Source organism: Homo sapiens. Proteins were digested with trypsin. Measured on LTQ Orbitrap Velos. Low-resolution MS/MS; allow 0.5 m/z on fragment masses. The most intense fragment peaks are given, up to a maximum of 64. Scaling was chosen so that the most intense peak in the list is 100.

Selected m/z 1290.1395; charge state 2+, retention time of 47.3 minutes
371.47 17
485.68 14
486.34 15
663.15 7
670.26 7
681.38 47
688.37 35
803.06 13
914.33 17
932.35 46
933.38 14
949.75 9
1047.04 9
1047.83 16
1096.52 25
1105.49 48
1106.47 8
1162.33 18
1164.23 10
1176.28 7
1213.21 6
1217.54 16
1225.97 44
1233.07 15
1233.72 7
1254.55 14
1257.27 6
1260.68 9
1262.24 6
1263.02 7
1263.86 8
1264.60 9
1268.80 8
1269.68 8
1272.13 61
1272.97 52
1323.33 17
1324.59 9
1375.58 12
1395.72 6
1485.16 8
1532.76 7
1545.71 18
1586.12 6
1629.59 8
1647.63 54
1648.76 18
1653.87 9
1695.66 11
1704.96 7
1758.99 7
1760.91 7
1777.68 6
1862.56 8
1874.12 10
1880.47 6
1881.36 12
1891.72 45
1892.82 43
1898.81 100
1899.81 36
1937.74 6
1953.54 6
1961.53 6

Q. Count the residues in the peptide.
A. The peptide has 22 residues.

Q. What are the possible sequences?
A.
1) KKLPVDSVFNKFEDEDSDDVPR: very strong

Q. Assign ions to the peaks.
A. 371.47 -> y3, 486.34 -> y4, 670.26 -> y6-H2O, 681.38 -> b6, 688.37 -> y6, 803.06 -> y7, 914.33 -> y8-H2O, 932.35 -> y8, 933.38 -> y8 M+1, 949.75 -> y16++, 1105.49 -> y19++, 1162.33 -> y20++, 1176.28 -> y10, 1225.97 -> y21++, 1323.33 -> y11, 1532.76 -> b13, 1647.63 -> b14, 1648.76 -> b14 M+1, 1695.66 -> y14-NH3, 1758.99 -> b15-H2O, 1891.72 -> b16, 1892.82 -> b16 M+1, 1898.81 -> y16, 1899.81 -> y16 M+1

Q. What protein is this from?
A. RNA-binding protein 25 (RBM25, P49756), residues 687 to 708.

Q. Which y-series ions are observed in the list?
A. y3, y4, y6, y7, y8, y10, y11, y16, y19, y20 and y21.